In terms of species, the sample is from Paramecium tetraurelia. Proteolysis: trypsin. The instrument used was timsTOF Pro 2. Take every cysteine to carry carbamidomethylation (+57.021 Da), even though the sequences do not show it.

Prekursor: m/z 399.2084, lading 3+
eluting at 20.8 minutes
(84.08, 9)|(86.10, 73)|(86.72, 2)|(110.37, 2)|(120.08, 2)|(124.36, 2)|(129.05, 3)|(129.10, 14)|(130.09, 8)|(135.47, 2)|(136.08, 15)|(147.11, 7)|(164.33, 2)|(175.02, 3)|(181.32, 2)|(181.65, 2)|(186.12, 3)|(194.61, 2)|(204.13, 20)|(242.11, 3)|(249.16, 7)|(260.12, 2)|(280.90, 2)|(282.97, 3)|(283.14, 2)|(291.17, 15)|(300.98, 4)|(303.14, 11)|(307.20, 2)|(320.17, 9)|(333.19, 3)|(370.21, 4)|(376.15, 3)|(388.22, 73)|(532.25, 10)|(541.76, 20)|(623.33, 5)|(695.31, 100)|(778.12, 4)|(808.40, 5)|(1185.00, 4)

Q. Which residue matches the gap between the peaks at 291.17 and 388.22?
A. They sit 97.05 apart, and that matches proline (P) (residue mass 97.05).

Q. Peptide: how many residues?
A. Length: 10 residues.

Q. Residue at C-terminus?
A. K, that is, lysine.

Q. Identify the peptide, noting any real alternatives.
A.
1. IYRPYDPSGK 99%

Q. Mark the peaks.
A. 84.08 [imm(K-NH3)] | 86.10 [imm(L/I)] | 129.10 [y1-H2O] | 130.09 [y1-NH3] | 136.08 [imm(Y)] | 147.11 [y1] | 186.12 [y2-H2O] | 194.61 [y4(2+)] | 204.13 [y2] | 242.11 [int. PSG] | 249.16 [a2] | 291.17 [y3] | 320.17 [int. YR] | 370.21 [y4-H2O] | 376.15 [int. PYD] | 388.22 [y4] | 532.25 [int. RPYD] | 541.76 [y9(2+)] | 808.40 [b6]

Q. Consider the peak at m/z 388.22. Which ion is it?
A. That peak, m/z 388.22, is y4: the last 4 residues (PSGK), charge 1+.

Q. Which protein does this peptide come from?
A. 40S ribosomal protein S3 (GSPATT00020144001, A0DTU4), residues 190 to 199 (not unique: other genes encoding it, 1).